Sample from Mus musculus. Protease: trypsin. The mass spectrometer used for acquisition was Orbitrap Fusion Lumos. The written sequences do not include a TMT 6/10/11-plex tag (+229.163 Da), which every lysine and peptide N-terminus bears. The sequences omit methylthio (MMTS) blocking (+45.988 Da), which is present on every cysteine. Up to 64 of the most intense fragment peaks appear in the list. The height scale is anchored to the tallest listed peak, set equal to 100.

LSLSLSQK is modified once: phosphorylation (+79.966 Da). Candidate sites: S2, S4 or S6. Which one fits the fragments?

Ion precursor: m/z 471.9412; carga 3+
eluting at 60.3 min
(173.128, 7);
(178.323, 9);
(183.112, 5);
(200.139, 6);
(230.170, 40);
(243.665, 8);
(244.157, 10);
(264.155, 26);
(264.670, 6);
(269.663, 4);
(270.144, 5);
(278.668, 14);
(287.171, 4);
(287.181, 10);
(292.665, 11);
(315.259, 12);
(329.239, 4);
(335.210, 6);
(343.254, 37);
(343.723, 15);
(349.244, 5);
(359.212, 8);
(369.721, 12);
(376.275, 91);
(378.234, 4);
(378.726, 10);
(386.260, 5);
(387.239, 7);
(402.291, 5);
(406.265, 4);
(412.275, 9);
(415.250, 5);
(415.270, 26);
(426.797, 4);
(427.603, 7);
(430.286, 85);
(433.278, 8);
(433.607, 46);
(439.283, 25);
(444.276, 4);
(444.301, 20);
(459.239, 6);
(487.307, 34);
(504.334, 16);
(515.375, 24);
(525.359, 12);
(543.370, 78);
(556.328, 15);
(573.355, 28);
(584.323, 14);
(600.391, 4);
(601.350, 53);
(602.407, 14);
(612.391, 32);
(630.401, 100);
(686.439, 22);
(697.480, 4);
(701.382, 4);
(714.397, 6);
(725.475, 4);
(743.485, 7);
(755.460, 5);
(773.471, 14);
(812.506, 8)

The ions b4 at 630.401 and b5 at 743.485 fit S6 and not S4. S6 fits b2 at 430.286, b3 at 543.370 and b4 at 630.401; the alternative, S2, fails to. The modification resides on S6; written in full, LSLSLS[Phospho]QK.

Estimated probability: 0.99
Fragment matches: 376.275 y1, 504.334 y2, 343.254 b1, 430.286 b2, 543.370 b3, 630.401 b4, 743.485 b5, 487.307 y2-NH3, 244.157 y2-NH3^2+, 573.355 y3-H3PO4, 287.181 y3-H3PO4^2+, 686.439 y4-H3PO4, 343.723 y4-H3PO4^2+, 773.471 y5-H3PO4, 387.239 y5-H3PO4^2+, 412.275 b2-H2O, 525.359 b3-H2O, 612.391 b4-H2O, 725.475 b5-H2O, 812.506 b6-H3PO4, 315.259 a1, 402.291 a2, 515.375 a3, 602.407 a4, 439.283 prec-H3PO4^3+, 230.170 intact tag